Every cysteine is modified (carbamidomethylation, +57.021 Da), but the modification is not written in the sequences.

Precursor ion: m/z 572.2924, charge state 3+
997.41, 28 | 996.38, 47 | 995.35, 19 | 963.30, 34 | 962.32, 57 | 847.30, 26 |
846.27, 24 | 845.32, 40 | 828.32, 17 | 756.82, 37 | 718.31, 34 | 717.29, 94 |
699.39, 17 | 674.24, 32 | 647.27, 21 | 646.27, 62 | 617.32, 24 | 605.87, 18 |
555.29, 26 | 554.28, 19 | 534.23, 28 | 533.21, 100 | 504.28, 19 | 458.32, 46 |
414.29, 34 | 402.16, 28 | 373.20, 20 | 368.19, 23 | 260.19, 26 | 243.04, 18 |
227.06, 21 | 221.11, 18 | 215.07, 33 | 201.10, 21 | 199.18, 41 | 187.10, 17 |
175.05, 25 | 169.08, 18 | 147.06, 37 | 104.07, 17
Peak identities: 104.07 (imm(M)), 175.05 (y1), 215.07 (a2), 243.04 (b2), 402.16 (y3), 533.21 (y4), 534.23 (y4 M+1), 617.32 (b5), 646.27 (y5), 647.27 (y5 M+1), 674.24 (b6), 699.39 (y6-18), 717.29 (y6), 718.31 (y6 M+1), 845.32 (y7), 846.27 (y7 M+1)
Best hit: EIMQN[Deamidated]GPVQAIMQVR
Match confidence: 95%
Modified residues: deamidation on N5; Calculated monoisotopic mass: 1713.8542 Da; Backbone bonds with an ion: 9 of 14; Protein's organism: Homo sapiens

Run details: Origin (species): Homo sapiens. Sample conditions: material: frozen kidney biopsy tissue; extract: IgG co-immunoprecipitation (protein G beads). Proteins were cut into peptides with trypsin. Instrument = Orbitrap Fusion Lumos. Expect fragment mass errors of up to 0.5 m/z.